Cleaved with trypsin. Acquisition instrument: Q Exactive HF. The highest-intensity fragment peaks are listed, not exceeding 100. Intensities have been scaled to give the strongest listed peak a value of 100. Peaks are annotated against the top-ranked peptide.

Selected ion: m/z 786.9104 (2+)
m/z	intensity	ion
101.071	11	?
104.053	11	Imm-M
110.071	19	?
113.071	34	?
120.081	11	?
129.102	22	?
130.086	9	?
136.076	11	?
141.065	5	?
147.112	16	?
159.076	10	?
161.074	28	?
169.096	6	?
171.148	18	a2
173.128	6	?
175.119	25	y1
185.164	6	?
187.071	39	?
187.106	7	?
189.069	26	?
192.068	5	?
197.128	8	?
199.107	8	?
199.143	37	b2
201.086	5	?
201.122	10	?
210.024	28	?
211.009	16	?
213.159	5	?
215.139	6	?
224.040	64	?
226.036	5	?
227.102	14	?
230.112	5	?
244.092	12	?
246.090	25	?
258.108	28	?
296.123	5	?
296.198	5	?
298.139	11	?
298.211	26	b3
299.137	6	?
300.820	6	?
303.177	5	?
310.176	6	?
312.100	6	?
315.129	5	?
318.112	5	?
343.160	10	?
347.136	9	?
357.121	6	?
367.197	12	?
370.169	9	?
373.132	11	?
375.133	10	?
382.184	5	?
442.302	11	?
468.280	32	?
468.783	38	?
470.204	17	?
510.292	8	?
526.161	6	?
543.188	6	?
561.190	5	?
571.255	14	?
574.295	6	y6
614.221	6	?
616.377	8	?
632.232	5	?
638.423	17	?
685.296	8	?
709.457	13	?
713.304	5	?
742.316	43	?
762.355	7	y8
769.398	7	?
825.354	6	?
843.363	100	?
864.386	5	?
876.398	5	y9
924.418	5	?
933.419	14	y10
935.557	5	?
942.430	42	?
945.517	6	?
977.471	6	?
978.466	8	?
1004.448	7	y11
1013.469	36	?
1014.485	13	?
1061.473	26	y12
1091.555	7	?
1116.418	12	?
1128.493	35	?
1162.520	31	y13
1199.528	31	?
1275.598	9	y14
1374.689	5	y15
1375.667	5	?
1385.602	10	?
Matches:
1. VVVITGAGNGMGEAAAR, 0.99
Intensity explained: 16%
Backbone bonds with an ion: 10 of 16
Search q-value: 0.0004
Measured neutral mass: 1571.806 Da